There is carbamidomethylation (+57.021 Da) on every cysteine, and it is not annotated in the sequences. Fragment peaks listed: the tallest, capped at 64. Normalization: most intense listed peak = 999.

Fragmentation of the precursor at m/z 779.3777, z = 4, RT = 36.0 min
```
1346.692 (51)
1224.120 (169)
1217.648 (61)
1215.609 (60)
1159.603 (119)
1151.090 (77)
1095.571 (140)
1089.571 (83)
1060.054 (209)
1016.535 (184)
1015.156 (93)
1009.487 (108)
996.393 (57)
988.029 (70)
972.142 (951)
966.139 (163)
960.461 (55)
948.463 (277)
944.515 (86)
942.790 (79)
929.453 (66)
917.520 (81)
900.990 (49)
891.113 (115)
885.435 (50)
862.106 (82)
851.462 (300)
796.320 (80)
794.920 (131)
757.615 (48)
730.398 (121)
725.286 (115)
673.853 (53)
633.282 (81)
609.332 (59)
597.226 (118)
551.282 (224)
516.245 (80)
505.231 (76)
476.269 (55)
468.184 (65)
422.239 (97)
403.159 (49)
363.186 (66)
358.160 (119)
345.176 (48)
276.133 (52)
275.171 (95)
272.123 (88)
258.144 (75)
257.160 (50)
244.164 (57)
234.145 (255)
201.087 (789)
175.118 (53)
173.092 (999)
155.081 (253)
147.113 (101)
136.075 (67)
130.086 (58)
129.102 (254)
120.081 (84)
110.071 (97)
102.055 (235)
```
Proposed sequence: AEAGDSHEQASGSSVLELEKGDRVWLESK
Est. probability: 0.99
Mods: none | Theoretical neutral mass: 3113.4901 Da | Mass error: -2.7 ppm | Share of listed intensity explained: 76% | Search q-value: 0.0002 | Precursor neutral mass: 3113.482 Da | Stretches of unproven order: G21-D22, R23-W25
Fragment annotation:
y1 147.11
y2 234.15
y3 363.19
y4 476.27
y7 917.52
y9 1089.57
y10 1217.65
y10(2+) 609.33
y11 1346.69
y11(2+) 673.85
y12(2+) 730.40
y13(2+) 794.92
y14(2+) 851.46
y15(2+) 900.99
y16(2+) 944.52
y17(2+) 988.03
y18(2+) 1016.54
y19(2+) 1060.05
y20(2+) 1095.57
y21(2+) 1159.60
y22(2+) 1224.12
y23(3+) 862.11
y24(3+) 891.11
y25(3+) 929.45
y26(3+) 948.46
y27(3+) 972.14
y28(3+) 1015.16
b2 201.09
b3 272.12
b10 996.39
y1-18 129.10
y1-17 130.09
y3-18 345.18
y21-17(2+) 1151.09
y22-17(2+) 1215.61
a2 173.09
int EK 258.14
int WLES 516.25
E immonium 102.06
H immonium 110.07

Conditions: The proteins were cleaved with trypsin. Data were collected on Q Exactive HF-X.